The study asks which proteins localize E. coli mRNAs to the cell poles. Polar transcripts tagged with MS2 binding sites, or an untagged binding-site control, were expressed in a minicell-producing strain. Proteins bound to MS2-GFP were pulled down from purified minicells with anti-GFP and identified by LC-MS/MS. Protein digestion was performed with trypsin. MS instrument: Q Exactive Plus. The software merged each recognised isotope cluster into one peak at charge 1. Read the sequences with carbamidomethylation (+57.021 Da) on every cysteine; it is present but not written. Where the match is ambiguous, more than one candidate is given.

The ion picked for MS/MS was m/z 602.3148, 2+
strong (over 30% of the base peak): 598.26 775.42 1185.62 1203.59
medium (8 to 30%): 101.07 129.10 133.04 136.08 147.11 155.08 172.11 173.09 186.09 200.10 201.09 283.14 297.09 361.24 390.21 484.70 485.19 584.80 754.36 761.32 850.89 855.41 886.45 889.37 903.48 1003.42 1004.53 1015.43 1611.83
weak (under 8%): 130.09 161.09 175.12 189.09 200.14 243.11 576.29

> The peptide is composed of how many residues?
Its length is 11 residues.

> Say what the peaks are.
y1 at 147.11 | y3 at 361.24 | y7 at 775.42 | y8 at 903.48 | y9 at 1004.53 | b2 at 200.10 | y1-18 at 129.10 | y1-17 at 130.09 | y8-17 at 886.45 | b3-18 at 283.14 | a1 at 101.07 | a2 at 172.11

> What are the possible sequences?
QATQGDELTIK
How sure: very high, 99%
Not ruled out: none